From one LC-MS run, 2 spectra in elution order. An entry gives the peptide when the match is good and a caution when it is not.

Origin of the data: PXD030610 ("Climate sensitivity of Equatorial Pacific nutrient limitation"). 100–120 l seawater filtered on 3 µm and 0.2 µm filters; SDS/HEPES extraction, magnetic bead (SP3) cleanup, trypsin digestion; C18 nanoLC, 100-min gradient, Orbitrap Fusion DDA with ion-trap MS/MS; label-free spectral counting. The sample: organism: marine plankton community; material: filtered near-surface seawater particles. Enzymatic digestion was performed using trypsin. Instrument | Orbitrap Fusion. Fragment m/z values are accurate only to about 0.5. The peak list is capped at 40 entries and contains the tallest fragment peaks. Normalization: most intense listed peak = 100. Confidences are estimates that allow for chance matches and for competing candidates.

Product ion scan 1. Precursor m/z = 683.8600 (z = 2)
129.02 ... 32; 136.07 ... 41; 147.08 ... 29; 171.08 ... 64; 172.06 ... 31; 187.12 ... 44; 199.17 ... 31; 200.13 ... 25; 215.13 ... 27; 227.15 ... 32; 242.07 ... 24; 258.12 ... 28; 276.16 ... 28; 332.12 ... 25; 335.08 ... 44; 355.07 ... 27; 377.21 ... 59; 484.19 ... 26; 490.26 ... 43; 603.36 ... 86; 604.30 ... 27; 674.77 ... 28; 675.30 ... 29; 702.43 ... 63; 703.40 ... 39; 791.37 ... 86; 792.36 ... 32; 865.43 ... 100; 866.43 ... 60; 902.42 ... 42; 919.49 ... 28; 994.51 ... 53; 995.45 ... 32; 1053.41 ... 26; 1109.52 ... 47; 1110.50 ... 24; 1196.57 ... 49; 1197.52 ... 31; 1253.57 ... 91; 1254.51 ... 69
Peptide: LGSDEYVLLSE(+14.02)K 0.75
Identified fragments: 147.08 y1+ | 377.21 y3+ | 490.26 y4+ | 603.36 y5+ | 702.43 y6+ | 865.43 y7+ | 994.51 y8+ | 1109.52 y9+ | 1196.57 y10+ | 1253.57 y11+ | 171.08 b2+ | 258.12 b3+ | 129.02 y1-H2O+ | 355.07 b4-H2O+ | 484.19 b5-H2O+ | 674.77 precursor-H2O++ | 136.07 immonium Y | 604.30 y5+ isotope | 866.43 y7+ isotope | 995.45 y8+ isotope | 1110.50 y9+ isotope | 1197.52 y10+ isotope | 1254.51 y11+ isotope

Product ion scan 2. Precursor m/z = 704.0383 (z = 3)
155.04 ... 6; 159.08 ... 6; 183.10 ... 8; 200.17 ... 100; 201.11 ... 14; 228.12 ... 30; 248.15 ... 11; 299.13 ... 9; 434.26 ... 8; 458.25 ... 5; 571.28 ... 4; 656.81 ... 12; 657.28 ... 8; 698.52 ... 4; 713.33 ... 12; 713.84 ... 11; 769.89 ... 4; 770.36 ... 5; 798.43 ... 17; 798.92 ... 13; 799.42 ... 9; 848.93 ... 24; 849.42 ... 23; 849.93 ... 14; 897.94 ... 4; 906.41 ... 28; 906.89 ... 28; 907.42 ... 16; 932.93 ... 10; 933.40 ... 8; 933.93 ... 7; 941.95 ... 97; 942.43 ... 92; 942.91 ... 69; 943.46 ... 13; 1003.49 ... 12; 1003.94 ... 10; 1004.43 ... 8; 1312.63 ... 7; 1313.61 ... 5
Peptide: NIADTGILPDRGPN(+0.98)QIWTK 0.50; else NIADTGILPDRGPNQ(+0.98)IWTK 0.30
Positional isomers that this scan does not fully resolve.
Identified fragments for the first candidate: 248.15 y2+ | 434.26 y3+ | 1312.63 y11+ | 656.81 y11++ | 713.33 y12++ | 769.89 y13++ | 798.92 y14++ | 848.93 y15++ | 906.41 y16++ | 941.95 y17++ | 228.12 b2+ | 299.13 b3+ | 932.93 y17-H2O++ | 200.17 a2+ | 159.08 immonium W | 1313.61 y11+ isotope